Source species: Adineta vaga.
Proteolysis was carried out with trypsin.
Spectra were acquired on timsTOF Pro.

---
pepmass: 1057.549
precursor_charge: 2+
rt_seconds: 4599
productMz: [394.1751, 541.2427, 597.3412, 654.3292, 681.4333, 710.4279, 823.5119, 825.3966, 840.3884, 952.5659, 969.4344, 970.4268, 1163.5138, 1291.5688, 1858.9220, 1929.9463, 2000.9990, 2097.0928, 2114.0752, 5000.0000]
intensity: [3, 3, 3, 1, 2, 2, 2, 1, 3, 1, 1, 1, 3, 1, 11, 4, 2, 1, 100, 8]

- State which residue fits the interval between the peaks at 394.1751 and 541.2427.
  The spacing comes out at 147.0676. That corresponds to phenylalanine (F), residue mass 147.0684.

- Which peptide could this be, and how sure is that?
  #1 LAAPIMLLQGHEGEIFSC[Carbamidomethyl]K (99%)

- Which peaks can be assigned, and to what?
  394.1751 → y3 +SC[Carbamidomethyl]K
541.2427 → y4 +F
654.3292 → y5 +I
840.3884 → y7 +GE
969.4344 → y8 +E
1163.5138 → y10 +GH
1291.5688 → y11 +Q
1858.9220 → y16
1929.9463 → y17 +A
2000.9990 → y18 +A
597.3412 → b6
710.4279 → b7 +L
823.5119 → b8 +L
2114.0752 → p